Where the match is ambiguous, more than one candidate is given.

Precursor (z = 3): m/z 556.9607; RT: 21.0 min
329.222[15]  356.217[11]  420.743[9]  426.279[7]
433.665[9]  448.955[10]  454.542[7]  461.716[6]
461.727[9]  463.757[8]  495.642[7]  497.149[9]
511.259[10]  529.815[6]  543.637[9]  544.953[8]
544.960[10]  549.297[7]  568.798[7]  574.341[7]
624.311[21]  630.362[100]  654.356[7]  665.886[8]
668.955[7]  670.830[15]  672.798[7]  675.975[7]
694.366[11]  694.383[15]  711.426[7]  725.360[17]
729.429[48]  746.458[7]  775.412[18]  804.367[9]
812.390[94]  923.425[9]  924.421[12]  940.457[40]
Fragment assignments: 624.311 y5, 725.360 y6, 812.390 y7, 940.457 y8, 670.830 y12(2+), 329.222 b3, 426.279 b4, 630.362 b6, 729.429 b7, 775.412 b14(2+), 923.425 y8-NH3, 461.727 y8-H2O(2+), 511.259 y9-H2O(2+), 711.426 b7-H2O, 356.217 b7-H2O(2+), 420.743 b8-NH3(2+), 463.757 b9-H2O(2+)
Peptide candidates:
1) KSLPFGVQSTQRGYT (secure, 99%)
Share of listed intensity explained: 69%
Bond coverage: 8 of 14
From protein: Dipeptidyl peptidase 2 (Dpp7, Q9ET22)
Observed mass: 1667.860 Da

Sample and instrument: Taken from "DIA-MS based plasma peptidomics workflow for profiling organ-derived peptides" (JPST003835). The sample comes from Mus musculus. Experimental condition: material: liver; extract: endogenous peptide extract. Was there a digestion step? No, the peptides were measured without protease treatment. MS instrument: timsTOF HT.